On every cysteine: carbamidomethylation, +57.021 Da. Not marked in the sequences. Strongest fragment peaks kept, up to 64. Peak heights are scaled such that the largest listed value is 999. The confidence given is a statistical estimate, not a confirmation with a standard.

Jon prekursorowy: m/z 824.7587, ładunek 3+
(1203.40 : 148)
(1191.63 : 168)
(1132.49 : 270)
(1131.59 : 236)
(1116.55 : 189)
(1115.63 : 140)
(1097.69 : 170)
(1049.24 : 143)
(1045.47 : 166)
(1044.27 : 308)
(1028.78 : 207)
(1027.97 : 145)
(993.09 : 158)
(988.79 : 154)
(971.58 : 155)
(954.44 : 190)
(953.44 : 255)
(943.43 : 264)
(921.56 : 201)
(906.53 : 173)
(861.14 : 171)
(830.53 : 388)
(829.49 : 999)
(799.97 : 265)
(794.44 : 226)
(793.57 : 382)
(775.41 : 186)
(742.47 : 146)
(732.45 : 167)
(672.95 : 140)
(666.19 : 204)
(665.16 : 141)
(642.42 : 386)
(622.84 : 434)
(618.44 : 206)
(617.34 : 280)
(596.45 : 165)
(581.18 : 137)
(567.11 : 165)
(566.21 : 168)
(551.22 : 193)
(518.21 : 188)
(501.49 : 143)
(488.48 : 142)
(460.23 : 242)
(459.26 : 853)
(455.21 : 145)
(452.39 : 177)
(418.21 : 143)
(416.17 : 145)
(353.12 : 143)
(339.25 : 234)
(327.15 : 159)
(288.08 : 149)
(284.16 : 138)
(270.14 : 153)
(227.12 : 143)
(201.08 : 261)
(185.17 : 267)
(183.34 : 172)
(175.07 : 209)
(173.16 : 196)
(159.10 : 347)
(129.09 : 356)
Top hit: KTGEEFTPLQLLATNPDGTPTGGK
Probability: 90%
Next best: none
Calculated monoisotopic mass: 2471.2544 Da; Precursor error: -0.0 ppm; Share of listed intensity explained: 40%; Bond coverage: 10 of 23; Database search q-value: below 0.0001; Protein match: Multifunctional 2-oxoglutarate metabolism enzyme (kgd, A0R2B1); Location: 919-942; Protein's organism: Mycolicibacterium smegmatis; Precursor neutral mass: 2471.254 Da; Residues the ladder does not order: K1-E4, E5-T7, P8-Q10, A13-T14, G18-T19, P20-K24
Fragment assignments: [(129.09, "y1-18"), (270.14, "b3-17"), (416.17, "b4"), (459.26, "y5"), (460.23, "y5 13C"), (566.21, "b10^2+"), (617.34, "y7"), (622.84, "b11^2+"), (732.45, "y8"), (775.41, "b7-18"), (793.57, "b7"), (794.44, "b7 13C"), (829.49, "y9"), (830.53, "y9 13C"), (943.43, "y10"), (1097.69, "b21-18^2+"), (1115.63, "y12"), (1131.59, "b10")]

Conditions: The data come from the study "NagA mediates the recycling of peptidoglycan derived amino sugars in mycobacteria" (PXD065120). The sample derives from Mycolicibacterium smegmatis. Whole-cell proteomics of Mycobacterium smegmatis wild type and a nagA deletion mutant grown in 7H9 medium to mid-exponential phase. The study asks how loss of the GlcNAc-6-P deacetylase NagA changes cell wall related protein abundance. Recorded for this sample: material: whole cells; medium: Middlebrook 7H9; time: mid-exponential phase (OD600 0.8); genotype: nagA deletion mutant. Protease used: trypsin. The measurements were made on Orbitrap Fusion. The fragment scans are low resolution (about ±0.5 m/z).